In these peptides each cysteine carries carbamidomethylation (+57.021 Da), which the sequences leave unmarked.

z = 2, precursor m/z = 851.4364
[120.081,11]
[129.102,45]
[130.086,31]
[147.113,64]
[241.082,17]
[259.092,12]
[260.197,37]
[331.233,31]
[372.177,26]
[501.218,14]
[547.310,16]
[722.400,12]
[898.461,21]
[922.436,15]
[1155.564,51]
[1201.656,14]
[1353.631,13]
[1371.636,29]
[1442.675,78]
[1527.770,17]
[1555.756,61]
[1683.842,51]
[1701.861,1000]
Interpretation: [+42.0106]-SELEQLRQESEALK (prob. 0.99)
Mods: acetylation on the N-terminus; Elemental formula: C71H120N20O28; Share of listed intensity explained: 95%; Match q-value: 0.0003; Protein match: Uncharacterized protein (NEMVEDRAFT_v1g105798, A7S5Z1); Position in protein: 2-15; Measured neutral mass: 1700.858 Da
Fragment assignments: prec (1701.861) | b12 (1442.675) | y1 (147.113) | b13 (1555.756) | b9 (1155.564) | y1-H2O (129.102) | y2 (260.197) | y3 (331.233) | y1-NH3 (130.086) | b11 (1371.636) | b3 (372.177) | b7 (898.461) | a13 (1527.770) | b2-H2O (241.082) | y5 (547.310) | b4 (501.218) | y10 (1201.656) | b11-H2O (1353.631) | y12++ (722.400) | b2 (259.092)

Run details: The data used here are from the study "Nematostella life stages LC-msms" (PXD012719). This one is from Nematostella vectensis. Proteolytic enzyme: trypsin. The instrument in this experiment was Q Exactive. Charge deconvolution was applied to those fragments whose charge was readable.